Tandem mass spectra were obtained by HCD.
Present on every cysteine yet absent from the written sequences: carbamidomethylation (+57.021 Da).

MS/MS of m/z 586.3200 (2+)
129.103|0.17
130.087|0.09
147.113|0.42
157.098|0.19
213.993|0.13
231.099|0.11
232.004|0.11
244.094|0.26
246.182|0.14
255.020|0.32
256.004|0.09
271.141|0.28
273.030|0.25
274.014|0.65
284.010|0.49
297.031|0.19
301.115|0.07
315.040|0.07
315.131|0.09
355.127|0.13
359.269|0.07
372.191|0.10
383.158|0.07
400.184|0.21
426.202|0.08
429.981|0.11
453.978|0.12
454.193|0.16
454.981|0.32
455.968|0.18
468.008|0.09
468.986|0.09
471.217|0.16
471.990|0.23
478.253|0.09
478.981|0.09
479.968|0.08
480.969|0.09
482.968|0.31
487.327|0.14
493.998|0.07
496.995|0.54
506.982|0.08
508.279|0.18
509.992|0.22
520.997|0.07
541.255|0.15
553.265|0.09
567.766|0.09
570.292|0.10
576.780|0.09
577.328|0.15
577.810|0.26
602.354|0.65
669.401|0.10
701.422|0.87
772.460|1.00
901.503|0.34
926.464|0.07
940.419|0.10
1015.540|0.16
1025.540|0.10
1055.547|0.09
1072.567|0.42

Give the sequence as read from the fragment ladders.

The precursor's neutral mass is 1170.625 Da, given m/z 586.3200 and charge 2+.

y series from the C-terminal end, starting value H2O + H+ (19.018):
y1 147.113: +128.095 = K
y2 246.182: +99.069 = V
y3 359.269: +113.087 = L/I
y4 487.327: +128.058 = Q
y5 602.354: +115.027 = D
y6 701.422: +99.068 = V
y7 772.460: +71.038 = A
y8 901.503: +129.043 = E
y9 1015.540: +114.037 = N
y10 1072.567: +57.027 = G
Delta mass, final y ion to intact peptide (MH+): 99.07 = V

b series (read from the N-terminus; start 1.007, a proton):
b(n) 157.098: +156.091 = a gap (could be R, or G + V, in either order)
b(n) 271.141: +114.043 = N
b(n) 400.184: +129.043 = E
b(n) 471.217: +71.033 = A
b(n) 570.292: +99.075 = V
b(n) 926.464: +356.172 = an open gap
b(n) 1025.540: +99.076 = V
Final b -> MH+ less water: 128.08 = K

Matched to VGNEAVDQLVK, 1170.624 Da calc. The ladders do not distinguish L from I.

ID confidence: 0.99
Fragment assignments:
y7 772.460
y6 701.422
y5 602.354
y1 147.113
y10 1072.567
y8 901.503
b3 271.141
parent-17^2 577.810
internal NE 244.094
b4 400.184
b2 157.098
y9^2 508.279
a2 129.103
y9 1015.540
b5-17 454.193
b5 471.217
y2 246.182
y4 487.327
a4 372.191
b6 570.292
b10 1025.540
y10-17 1055.547
internal NEA 315.131
y1-17 130.087
b6-17 553.265
b9 926.464
y3 359.269
internal GNE 301.115
b4-17 383.158